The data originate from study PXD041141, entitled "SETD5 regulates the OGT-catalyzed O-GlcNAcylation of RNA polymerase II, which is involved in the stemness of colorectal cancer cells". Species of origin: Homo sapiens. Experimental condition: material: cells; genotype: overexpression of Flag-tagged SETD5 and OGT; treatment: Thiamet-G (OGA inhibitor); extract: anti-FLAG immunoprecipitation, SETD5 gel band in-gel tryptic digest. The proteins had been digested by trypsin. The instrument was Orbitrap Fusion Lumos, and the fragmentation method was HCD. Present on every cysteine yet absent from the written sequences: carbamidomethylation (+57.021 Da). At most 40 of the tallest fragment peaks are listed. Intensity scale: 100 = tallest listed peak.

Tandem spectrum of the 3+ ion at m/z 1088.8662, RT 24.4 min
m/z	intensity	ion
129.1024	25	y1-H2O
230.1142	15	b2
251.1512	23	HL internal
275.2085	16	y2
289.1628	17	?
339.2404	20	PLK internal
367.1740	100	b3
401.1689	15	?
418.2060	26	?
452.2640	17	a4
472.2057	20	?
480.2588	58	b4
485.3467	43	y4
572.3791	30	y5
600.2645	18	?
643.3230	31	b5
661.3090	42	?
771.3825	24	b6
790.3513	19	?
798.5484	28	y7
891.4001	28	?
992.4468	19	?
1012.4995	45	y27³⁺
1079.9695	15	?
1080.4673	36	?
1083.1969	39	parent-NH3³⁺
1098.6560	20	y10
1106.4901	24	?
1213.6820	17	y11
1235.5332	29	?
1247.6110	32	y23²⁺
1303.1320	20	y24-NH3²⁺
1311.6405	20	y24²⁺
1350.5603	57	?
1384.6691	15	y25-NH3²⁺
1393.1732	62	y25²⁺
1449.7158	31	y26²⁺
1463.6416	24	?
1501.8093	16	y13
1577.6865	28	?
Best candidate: TQHLYQSNENSSSSSICKDNADLLSPLKK (90%)
Modifications: only the fixed ones
Chemical formula: C136H222N40O51S
Bonds covered: 12 of 28
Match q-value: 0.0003
Taxon: Homo sapiens
Order not shown by the fragments: T1-Q2, S7-I16, C17-K18, N20-D22, P26-L27